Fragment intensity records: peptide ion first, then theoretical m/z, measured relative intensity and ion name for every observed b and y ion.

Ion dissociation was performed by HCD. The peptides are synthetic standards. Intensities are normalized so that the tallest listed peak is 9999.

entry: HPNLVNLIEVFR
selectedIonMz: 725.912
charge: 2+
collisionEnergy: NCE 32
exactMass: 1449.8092
moz: [175.119, 235.119, 322.187, 421.256, 550.298, 561.314, 657.382, 663.382, 776.466, 788.441, 890.509, 989.578, 1102.662, 1216.705, 1276.705, 1313.758]
RelativeIntensity: [1166, 9750, 489, 1068, 1465, 465, 5429, 1520, 1293, 789, 5737, 4443, 6957, 9999, 695, 6201]
assignment: ["y1", "b2", "y2", "y3", "y4", "b5", "y11 2+", "y5", "y6", "b7", "y7", "y8", "y9", "y10", "b11", "y11"]

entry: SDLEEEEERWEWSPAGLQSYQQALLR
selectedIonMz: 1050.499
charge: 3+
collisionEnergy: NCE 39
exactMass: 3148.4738
moz: [175.119, 203.066, 288.203, 316.150, 401.287, 445.193, 472.324, 600.383, 722.899, 728.441, 832.321, 891.505, 978.537, 1106.595, 1117.464, 1159.587, 1219.679, 1275.556, 1276.701, 1303.544, 1347.738, 1432.586, 1444.791, 1531.823, 1618.666, 1705.698]
RelativeIntensity: [9257, 2364, 2534, 1803, 2539, 1594, 3823, 2627, 792, 3437, 506, 4257, 9999, 7987, 3017, 705, 1678, 1284, 4372, 595, 2237, 3982, 5844, 1161, 1098, 888]
assignment: ["y1", "b2", "y2", "b3", "y3", "b4", "y4", "y5", "y13 2+", "y6", "b7", "y7", "y8", "y9", "b9", "y19 2+", "y10", "b21 2+", "y11", "b10", "y12", "b11", "y13", "y14", "b12", "b13"]

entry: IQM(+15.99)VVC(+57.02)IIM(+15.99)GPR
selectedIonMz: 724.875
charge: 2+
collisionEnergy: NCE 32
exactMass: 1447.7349
moz: [175.119, 242.150, 272.172, 329.193, 389.185, 431.717, 476.229, 481.252, 488.254, 587.322, 589.313, 604.303, 668.333, 702.397, 747.353, 862.427, 961.496, 1060.564, 1207.600]
RelativeIntensity: [886, 8798, 500, 2512, 5253, 164, 2295, 236, 1705, 424, 2785, 193, 247, 2037, 177, 9999, 8315, 4514, 3178]
assignment: ["y1", "b2", "y2", "y3", "b3", "y7 2+", "y4", "y8 2+", "b4", "b5", "y5", "y10 2+", "y11 2+", "y6", "b6", "y7", "y8", "y9", "y10"]

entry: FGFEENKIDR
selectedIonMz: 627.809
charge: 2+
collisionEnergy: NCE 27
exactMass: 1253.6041
moz: [175.119, 205.097, 290.146, 323.188, 352.166, 387.709, 403.230, 452.230, 481.208, 525.764, 531.325, 540.753, 554.275, 645.368, 724.294, 774.410, 852.389, 903.453, 965.473, 1050.521, 1080.500, 1107.543]
RelativeIntensity: [3554, 2317, 1388, 119, 1490, 333, 1858, 1803, 837, 7900, 1214, 53, 9999, 3249, 183, 3911, 241, 3579, 385, 1028, 1261, 1016]
assignment: ["y1", "b2", "y2", "y5 2+", "b3", "y6 2+", "y3", "y7 2+", "b4", "y8 2+", "y4", "b9 2+", "y9 2+", "y5", "b6", "y6", "b7", "y7", "b8", "y8", "b9", "y9"]

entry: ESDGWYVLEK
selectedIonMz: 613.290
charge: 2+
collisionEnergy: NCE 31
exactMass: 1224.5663
moz: [147.113, 217.082, 276.155, 332.109, 389.239, 419.229, 488.308, 575.210, 651.371, 738.273, 837.451, 894.472, 1009.499, 1096.531]
RelativeIntensity: [2937, 657, 2988, 87, 5620, 182, 3847, 168, 9999, 109, 1792, 2446, 2041, 695]
assignment: ["y1", "b2", "y2", "b3", "y3", "y6 2+", "y4", "b5", "y5", "b6", "y6", "y7", "y8", "y9"]